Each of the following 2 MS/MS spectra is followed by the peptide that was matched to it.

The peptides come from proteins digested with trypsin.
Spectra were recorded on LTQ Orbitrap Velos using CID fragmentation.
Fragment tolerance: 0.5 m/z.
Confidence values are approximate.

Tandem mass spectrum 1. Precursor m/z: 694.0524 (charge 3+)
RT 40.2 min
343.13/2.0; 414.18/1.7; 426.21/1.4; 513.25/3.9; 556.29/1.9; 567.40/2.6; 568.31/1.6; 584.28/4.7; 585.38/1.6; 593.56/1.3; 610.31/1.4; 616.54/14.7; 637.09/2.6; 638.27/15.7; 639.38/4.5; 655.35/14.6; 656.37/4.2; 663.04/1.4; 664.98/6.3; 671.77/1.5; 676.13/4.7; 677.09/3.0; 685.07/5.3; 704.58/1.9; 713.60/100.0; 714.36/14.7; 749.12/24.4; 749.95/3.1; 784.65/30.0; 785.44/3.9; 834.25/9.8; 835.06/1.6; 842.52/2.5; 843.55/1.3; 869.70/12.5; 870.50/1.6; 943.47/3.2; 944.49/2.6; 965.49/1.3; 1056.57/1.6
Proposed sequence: NDIAVAAPPPPPAPKPEVATK
Confidence: 90%
Peak labels:
343.13,b3
414.18,b4
513.25,b5
584.28,b6
585.38,b6 13C
616.54,y12++
638.27,b7-NH3
639.38,b7-NH3 13C
655.35,b7
656.37,b7 13C
664.98,y13++
713.60,y14++
749.12,y15++
784.65,y16++
834.25,y17++
869.70,y18++

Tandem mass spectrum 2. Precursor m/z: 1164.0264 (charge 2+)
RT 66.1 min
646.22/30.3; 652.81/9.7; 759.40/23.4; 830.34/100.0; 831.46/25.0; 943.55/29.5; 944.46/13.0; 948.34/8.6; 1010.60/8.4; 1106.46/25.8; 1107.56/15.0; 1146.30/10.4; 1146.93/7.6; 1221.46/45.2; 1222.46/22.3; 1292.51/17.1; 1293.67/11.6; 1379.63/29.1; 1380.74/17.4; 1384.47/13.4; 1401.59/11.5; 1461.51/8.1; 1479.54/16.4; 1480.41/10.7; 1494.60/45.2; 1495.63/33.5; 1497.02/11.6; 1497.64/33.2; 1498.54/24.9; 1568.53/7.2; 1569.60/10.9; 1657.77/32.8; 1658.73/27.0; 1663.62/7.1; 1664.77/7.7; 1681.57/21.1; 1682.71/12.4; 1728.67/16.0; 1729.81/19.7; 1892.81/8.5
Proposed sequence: GYSQYAYDSADYIALNEDLR
Confidence: 99%
Peak labels:
646.22,y5
759.40,y6
830.34,y7
831.46,y7 13C
943.55,y8
944.46,y8 13C
948.34,b8
1010.60,y17++
1106.46,y9 or b10
1221.46,y10
1222.46,y10 13C
1292.51,y11
1293.67,y11 13C
1379.63,y12
1380.74,y12 13C
1384.47,b12
1479.54,b13-H2O
1480.41,b13-H2O 13C
1494.60,y13
1495.63,y13 13C
1497.64,b13
1498.54,b13 13C
1568.53,b14
1657.77,y14
1658.73,y14 13C
1663.62,b15-H2O
1681.57,b15
1682.71,b15 13C
1728.67,y15
1729.81,y15 13C